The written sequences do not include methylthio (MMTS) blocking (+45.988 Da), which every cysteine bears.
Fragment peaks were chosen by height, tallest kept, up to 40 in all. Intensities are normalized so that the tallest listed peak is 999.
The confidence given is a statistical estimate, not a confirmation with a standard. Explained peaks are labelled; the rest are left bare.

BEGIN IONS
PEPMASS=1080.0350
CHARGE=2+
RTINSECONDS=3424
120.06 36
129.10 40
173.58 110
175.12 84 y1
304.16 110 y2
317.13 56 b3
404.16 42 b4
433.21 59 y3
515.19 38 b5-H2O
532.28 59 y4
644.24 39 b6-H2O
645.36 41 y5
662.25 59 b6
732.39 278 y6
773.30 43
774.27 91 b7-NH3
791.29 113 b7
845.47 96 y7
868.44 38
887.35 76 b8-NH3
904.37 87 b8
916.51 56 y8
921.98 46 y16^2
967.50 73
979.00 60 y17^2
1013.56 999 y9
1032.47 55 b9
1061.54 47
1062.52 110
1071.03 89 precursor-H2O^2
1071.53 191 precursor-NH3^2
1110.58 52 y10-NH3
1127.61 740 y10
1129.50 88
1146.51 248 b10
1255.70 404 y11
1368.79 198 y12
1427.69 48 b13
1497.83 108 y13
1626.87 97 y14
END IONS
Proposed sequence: MANSEEELKNPAISLVEER - high
Modified residues: none; Chemical formula: C90H151N25O34S; Monoisotopic mass: 2158.0576 Da; Precursor error: -1.0 ppm; Explained intensity: 89%; Bonds covered: 17 of 18; From protein: Carbohydrate sulfotransferase 1 (Chst1, Q9EQC0); Position in protein: 387-405; Species: Mus musculus; Measured neutral mass: 2158.055 Da; Order taken from the database: M1-A2

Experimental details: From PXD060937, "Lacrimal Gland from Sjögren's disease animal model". This one is from Mus musculus. Sample conditions: material: lacrimal gland; strain: BALB/c; health: healthy control; time: 38 weeks of age; extract: urea lysate, S-Trap tryptic digest. Digest: trypsin. Recorded with HCD fragmentation (instrument: Orbitrap Fusion ETD).